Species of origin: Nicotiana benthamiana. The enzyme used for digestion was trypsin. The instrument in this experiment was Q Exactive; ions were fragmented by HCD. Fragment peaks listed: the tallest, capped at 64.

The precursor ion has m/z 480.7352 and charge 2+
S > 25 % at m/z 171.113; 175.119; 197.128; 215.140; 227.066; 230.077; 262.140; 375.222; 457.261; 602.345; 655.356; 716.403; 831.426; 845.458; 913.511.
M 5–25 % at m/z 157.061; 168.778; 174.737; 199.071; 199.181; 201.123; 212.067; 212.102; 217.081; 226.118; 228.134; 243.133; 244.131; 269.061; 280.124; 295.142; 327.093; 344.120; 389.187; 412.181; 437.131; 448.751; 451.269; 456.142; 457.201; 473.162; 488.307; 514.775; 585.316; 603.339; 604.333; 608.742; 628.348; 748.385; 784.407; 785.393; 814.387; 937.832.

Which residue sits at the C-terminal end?
K (lysine).

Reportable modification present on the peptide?
Yes. Modification entry: acetylation on the N-terminus.

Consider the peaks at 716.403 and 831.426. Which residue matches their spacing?
A gap of 115.023 fits aspartate (D), residue mass 115.027.

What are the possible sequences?
1. (+42.01)-SDNNLLDK	99%

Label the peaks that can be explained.
y2+ 262.140
y3+ 375.222
y4+ 488.307
y5+ 602.345
y6+ 716.403
y7+ 831.426
b4+ 473.162
y2-H2O+ 244.131
y5-NH3+ 585.316
y7-NH3+ 814.387
b2-H2O+ 227.066
b4-NH3+ 456.142
a2+ 217.081
int DNN 344.120
int DNNL 457.201

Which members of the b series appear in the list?
b4.

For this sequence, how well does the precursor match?
Computed m/z 480.7353, giving -0.1 ppm error.